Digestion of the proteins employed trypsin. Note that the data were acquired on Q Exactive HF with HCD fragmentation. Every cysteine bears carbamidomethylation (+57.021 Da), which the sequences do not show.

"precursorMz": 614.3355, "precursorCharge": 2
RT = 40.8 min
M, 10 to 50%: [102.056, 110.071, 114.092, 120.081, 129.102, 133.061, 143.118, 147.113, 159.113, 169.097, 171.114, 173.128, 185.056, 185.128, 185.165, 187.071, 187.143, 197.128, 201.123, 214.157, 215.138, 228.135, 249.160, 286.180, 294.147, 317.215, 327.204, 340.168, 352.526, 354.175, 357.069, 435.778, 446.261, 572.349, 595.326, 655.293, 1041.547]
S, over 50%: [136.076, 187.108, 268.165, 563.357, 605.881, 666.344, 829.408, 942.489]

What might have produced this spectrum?
VSVLYGYEGLK, probability 99%

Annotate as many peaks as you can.
mz,ion
147.113,y1 +K
317.215,y3 +GL
446.261,y4 +E
666.344,y6 +GY
829.408,y7 +Y
942.489,y8 +L
1041.547,y9 +V
187.108,b2 +VS
286.180,b3 +V
129.102,y1-H2O
169.097,b2-H2O
268.165,b3-H2O
159.113,a2
143.118,internal GL-CO
171.114,internal GL
187.071,internal EG
102.056,immonium E
136.076,immonium Y